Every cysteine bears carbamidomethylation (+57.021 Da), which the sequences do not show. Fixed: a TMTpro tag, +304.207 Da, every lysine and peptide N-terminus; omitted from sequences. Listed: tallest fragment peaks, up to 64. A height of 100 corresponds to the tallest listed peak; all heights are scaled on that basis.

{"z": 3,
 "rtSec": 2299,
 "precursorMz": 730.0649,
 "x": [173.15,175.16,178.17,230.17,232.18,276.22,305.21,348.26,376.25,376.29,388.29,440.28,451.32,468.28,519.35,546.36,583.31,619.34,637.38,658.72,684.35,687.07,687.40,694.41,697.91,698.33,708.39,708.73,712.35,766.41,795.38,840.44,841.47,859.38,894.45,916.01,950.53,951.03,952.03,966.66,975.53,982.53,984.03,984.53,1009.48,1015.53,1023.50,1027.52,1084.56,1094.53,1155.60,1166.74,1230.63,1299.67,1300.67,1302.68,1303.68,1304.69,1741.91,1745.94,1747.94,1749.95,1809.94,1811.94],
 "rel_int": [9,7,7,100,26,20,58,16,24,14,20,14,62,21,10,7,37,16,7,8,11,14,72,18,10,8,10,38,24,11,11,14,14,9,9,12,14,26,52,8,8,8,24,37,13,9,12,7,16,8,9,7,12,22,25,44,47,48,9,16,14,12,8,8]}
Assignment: YDEM[+15.9949]VEAM[+15.9949]KK
Confidence in the match: probable
Molecular formula: C77[13C]21H161N15[15N]6O29S2; Theoretical neutral mass: 2187.1737 Da; Mass error: -0.4 ppm; Matched intensity: 26%; Bonds covered: 5 of 9; Residues the ladder does not order: V5-K9
Annotated peaks:
- whole tag, 305.21
- a1, 440.28
- y1, 451.32
- b1, 468.28
- b2, 583.31
- a3, 684.35
- precursor-CH4SO+++, 708.73
- b3, 712.35
- b4-CH4SO, 795.38
- b4, 859.38
- b5-CH4SO, 894.45
- y3-CH4SO, 966.66
- b6-CH4SO, 1023.50
- b7-CH4SO, 1094.53
- y5-CH4SO, 1166.74

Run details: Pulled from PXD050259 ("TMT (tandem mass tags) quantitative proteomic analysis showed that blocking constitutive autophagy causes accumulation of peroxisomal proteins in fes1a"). Organism(s): Arabidopsis thaliana. Sample details: material: seedlings; medium: MS solid medium. The proteins underwent trypsin digestion. MS/MS on Q Exactive HF, fragmentation by HCD.